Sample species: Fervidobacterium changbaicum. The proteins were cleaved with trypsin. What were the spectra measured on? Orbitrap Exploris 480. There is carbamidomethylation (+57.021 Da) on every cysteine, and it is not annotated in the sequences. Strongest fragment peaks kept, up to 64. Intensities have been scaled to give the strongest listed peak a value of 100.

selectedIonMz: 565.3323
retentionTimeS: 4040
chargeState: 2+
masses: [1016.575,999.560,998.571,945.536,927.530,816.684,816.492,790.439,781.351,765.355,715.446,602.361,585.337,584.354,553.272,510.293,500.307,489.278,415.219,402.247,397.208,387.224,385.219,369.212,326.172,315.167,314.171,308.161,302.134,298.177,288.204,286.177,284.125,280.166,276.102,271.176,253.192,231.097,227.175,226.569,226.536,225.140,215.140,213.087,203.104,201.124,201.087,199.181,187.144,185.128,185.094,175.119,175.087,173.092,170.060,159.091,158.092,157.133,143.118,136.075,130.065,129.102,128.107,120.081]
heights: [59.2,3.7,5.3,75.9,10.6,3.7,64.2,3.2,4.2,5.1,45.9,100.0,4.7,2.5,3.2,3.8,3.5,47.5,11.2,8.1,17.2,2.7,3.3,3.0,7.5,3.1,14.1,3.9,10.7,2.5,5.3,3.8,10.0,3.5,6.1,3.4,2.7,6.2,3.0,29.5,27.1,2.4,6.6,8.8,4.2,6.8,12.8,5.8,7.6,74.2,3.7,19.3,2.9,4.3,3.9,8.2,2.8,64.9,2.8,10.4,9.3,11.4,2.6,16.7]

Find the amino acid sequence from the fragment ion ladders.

Precursor m/z 565.3323, charge 2+, neutral mass 1128.650 Da.

y ladder as read from the C-terminus, with water plus a proton (19.018) as the base:
y1 175.119: +156.101 = R
y2 288.204: +113.085 = L/I
y3 402.247: +114.043 = N
y4 489.278: +87.031 = S
y5 602.361: +113.083 = L/I
y6 715.446: +113.085 = L/I
y7 816.492: +101.046 = T
y8 945.536: +129.044 = E
y9 1016.575: +71.039 = A
Gap between the last y ion and the whole peptide (MH+): 113.08 = L/I

b series, read from the N-terminus, starting from a proton (1.007):
b2 185.128: +184.121 = possibly A + L/I
b3 314.171: +129.043 = E
b4 415.219: +101.048 = T

IAETILSNLR is the matched peptide, and its calculated mass is 1128.650 Da. The ladders do not distinguish L from I.

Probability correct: 99%
Annotated peaks: y5+ = 602.361, y8+ = 945.536, b2+ = 185.128, a2+ = 157.133, y7+ = 816.492, y9+ = 1016.575, y4+ = 489.278, y6+ = 715.446, y1+ = 175.119, b4-H2O+ = 397.208, b3+ = 314.171, int AE = 201.087, b4+ = 415.219, int AET = 302.134, y8-H2O+ = 927.530, int AET-H2O = 284.125, int ET-H2O = 213.087, y3+ = 402.247, int TI-CO = 187.144, int LS = 201.124, int TI = 215.140, int ET = 231.097, int IL-CO = 199.181, y9-H2O+ = 998.571, y2+ = 288.204, y5-NH3+ = 585.337, int AE-CO = 173.092, int ET-CO = 203.104, a3+ = 286.177, b5-H2O+ = 510.293, y2-NH3+ = 271.176, y3-NH3+ = 385.219, int LSN = 315.167, int IL = 227.175, y1-NH3+ = 158.092, a4+ = 387.224, y5-H2O+ = 584.354